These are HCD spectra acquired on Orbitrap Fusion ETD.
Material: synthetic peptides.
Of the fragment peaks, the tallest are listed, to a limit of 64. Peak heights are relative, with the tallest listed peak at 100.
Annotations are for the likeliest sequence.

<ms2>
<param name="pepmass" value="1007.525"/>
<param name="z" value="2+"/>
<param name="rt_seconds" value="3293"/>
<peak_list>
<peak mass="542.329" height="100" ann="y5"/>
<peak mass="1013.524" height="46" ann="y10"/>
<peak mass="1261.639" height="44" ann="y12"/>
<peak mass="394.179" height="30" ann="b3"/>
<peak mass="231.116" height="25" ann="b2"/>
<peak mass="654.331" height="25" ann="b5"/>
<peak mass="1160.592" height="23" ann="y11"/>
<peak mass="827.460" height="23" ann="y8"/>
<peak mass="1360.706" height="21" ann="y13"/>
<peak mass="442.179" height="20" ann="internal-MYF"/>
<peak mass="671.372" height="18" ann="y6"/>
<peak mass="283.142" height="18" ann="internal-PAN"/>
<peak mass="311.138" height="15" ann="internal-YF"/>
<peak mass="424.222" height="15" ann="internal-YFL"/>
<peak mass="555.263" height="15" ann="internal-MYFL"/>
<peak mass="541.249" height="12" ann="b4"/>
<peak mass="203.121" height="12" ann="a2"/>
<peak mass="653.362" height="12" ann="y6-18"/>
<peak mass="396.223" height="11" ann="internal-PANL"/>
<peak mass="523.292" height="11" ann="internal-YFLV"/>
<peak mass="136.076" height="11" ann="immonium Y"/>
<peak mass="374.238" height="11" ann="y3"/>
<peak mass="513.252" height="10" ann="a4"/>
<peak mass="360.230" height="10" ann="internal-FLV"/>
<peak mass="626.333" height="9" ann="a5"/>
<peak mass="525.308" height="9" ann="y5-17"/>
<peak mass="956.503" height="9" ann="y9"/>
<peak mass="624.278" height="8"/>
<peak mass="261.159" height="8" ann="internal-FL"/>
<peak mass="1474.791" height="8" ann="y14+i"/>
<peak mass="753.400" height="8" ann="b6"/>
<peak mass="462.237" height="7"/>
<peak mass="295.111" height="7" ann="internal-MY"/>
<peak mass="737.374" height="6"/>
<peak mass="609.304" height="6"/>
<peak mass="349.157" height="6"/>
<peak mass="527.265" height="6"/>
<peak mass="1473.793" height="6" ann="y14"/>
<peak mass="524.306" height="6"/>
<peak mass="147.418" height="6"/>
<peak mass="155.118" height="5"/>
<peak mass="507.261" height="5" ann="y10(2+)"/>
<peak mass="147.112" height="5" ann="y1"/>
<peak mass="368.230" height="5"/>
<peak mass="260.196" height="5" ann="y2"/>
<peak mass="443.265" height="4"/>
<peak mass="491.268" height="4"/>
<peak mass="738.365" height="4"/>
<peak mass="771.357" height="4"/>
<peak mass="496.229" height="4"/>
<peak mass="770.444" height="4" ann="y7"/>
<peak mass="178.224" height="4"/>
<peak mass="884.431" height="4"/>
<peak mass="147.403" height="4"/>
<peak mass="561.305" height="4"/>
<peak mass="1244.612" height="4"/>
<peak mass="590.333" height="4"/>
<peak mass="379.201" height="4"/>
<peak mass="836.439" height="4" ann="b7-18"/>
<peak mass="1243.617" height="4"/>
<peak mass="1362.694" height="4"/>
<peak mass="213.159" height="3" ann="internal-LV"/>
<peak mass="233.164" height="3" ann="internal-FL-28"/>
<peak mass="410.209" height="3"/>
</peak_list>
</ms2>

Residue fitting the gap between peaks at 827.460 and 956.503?
With a residue mass of 129.043, glutamate (E) matches the gap of 129.043.

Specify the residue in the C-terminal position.
That is lysine (K).

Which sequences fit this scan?
VMYFLVTFGEGVEPANLK (confident, 99%)

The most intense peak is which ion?
m/z 542.329, ion y5, the last 5 residues (PANLK), charge 1+.

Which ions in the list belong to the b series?
b2, b3, b4, b5 and b6.

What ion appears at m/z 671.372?
That's y6 at m/z 671.372, in other words the last 6 residues (EPANLK), charge 1+.